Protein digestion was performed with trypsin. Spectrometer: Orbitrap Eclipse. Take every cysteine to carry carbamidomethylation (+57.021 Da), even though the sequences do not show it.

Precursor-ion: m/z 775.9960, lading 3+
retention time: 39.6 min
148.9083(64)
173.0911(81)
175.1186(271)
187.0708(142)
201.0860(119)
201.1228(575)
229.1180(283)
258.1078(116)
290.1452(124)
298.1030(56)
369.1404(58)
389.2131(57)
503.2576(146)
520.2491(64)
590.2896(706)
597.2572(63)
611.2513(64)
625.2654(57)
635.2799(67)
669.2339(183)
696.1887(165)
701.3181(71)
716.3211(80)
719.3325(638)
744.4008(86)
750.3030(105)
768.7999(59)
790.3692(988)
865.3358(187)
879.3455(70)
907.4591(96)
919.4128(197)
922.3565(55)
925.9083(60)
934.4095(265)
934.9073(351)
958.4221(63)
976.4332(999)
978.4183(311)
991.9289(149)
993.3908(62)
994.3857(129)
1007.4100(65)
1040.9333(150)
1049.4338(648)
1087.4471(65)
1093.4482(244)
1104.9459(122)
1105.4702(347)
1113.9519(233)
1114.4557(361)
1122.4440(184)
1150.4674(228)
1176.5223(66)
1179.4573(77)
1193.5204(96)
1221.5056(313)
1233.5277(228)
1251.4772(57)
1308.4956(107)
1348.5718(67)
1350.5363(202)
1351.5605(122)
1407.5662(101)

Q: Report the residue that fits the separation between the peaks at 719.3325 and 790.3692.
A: The gap amounts to 71.0367; the matching residue is alanine (A) at residue mass 71.0371.

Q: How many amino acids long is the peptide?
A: The peptide has 21 residues.

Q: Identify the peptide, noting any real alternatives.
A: VEDDTRFDN(deam)GAEGEAESNVDR, firm, 99%

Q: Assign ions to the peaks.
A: 175.1186 y1 | 290.1452 y2 | 389.2131 y3 | 503.2576 y4 | 590.2896 y5 | 719.3325 y6 | 790.3692 y7 | 919.4128 y8 | 976.4332 y9 | 1105.4702 y10 | 1176.5223 y11 | 1233.5277 y12 | 1348.5718 y13 | 934.4095 y17^2 | 991.9289 y18^2 | 1049.4338 y19^2 | 1113.9519 y20^2 | 229.1180 b2 | 716.3211 b6 | 978.4183 b8 | 1093.4482 b9 | 1150.4674 b10 | 1221.5056 b11 | 611.2513 b11^2 | 1350.5363 b12 | 1407.5662 b13 | 768.7999 b14^2 | 701.3181 y6-H2O | 958.4221 y9-H2O | 1087.4471 y10-H2O | 925.9083 y17-NH3^2 | 1040.9333 y19-NH3^2 | 1104.9459 y20-H2O^2 | 201.1228 a2 | 173.0911 int. AE-CO | 187.0708 int. EG | 201.0860 int. AE | 258.1078 int. GAE | 520.2491 int. DTRF | 934.9073 y17^2+i | 1114.4557 y20^2+i

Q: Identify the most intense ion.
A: That's y9 at m/z 976.4332, in other words the last 9 residues (GEAESNVDR), charge 1+.

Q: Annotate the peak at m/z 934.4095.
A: m/z: 934.4095 | Ion: y17^2 | Description: the last 17 residues (TRFDNGAEGEAESNVDR), charge 2+